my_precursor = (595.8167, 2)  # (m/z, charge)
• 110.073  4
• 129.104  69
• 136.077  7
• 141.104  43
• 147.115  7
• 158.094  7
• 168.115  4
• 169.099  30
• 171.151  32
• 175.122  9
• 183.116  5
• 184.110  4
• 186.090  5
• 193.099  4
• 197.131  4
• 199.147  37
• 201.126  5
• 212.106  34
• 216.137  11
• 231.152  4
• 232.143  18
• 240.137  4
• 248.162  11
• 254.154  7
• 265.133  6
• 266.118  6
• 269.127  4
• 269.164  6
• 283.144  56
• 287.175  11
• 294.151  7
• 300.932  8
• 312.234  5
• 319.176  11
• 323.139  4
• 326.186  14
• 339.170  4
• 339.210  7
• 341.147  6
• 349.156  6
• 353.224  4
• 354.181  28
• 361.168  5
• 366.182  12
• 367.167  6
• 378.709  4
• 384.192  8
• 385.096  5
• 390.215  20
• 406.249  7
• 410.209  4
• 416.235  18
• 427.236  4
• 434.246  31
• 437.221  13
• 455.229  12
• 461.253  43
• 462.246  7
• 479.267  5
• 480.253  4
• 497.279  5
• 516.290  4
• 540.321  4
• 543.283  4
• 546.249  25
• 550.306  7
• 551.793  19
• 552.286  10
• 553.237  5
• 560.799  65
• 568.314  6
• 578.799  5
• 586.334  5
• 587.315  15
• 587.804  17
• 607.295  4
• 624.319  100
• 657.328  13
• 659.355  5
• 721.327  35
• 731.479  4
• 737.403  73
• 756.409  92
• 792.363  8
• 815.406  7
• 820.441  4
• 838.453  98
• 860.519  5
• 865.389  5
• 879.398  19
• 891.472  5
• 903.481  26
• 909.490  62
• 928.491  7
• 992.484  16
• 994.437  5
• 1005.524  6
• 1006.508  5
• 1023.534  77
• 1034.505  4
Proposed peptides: {"VVISAPASGDM[Oxidation]K": 0.90}
Calculated monoisotopic mass: 1189.6013 Da | Explained intensity: 16% | Bond coverage: 7 of 11 | Precursor neutral mass: 1189.619 Da | Order not fixed by the main ion series: P6-A7, S8-D10
Annotation:
y1-H2O 129.104
b2 199.147
y7 721.327
a2 171.151
y9 879.398
y10 992.484
y7-CH4SO 657.328
y8 792.363
y2 294.151
y1 147.115
y10-CH4SO 928.491
y5 553.237
y7^2 361.168
b3 312.234

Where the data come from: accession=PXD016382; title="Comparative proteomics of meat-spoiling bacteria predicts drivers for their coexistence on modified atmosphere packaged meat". Experimental condition: material: bacterial cells; medium: meat simulation medium; time: exponential growth phase. The sample was digested using trypsin. Acquired on Q Exactive HF-X with HCD.